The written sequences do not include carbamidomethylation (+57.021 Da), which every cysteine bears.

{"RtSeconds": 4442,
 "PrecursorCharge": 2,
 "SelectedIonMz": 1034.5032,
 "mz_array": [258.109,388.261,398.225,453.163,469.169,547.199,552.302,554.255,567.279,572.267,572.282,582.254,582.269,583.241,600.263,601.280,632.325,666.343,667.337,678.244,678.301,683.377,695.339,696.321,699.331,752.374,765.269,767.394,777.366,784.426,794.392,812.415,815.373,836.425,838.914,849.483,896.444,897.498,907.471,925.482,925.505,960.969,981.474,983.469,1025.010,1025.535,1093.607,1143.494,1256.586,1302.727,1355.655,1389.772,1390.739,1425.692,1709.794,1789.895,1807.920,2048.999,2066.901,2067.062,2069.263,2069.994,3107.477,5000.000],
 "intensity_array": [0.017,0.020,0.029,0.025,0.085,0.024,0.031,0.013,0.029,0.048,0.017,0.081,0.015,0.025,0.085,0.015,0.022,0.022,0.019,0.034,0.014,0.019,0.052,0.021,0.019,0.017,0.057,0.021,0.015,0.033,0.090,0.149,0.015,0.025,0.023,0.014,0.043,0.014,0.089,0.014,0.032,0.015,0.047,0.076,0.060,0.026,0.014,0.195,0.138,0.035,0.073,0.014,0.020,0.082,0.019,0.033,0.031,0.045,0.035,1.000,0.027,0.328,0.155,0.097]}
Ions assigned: 258.109 = b2; 469.169 = b4-H2O; 572.267 = a5; 582.254 = b5-H2O; 583.241 = b5-NH3; 600.263 = b5; 632.325 = y5; 695.339 = b6-H2O; 696.321 = b6-NH3; 784.426 = a7; 812.415 = b7; 896.444 = y7; 925.505 = b8; 960.969 = y16-H2O²⁺; 983.469 = y8; 1143.494 = y9; 1256.586 = y10; 1355.655 = y11
Call: EQNDLLVLCSTYEDQLK
Assignment confidence: 99%
Other candidates: none
PTMs: only the fixed ones; Residues whose order the peaks leave open: E1-Q2, N3-L5, T11-Y12, E13-K17

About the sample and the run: Sample from Adineta vaga. Sample details: material: whole animal soluble protein extract. Proteins were cut into peptides with trypsin. MS used: timsTOF Pro.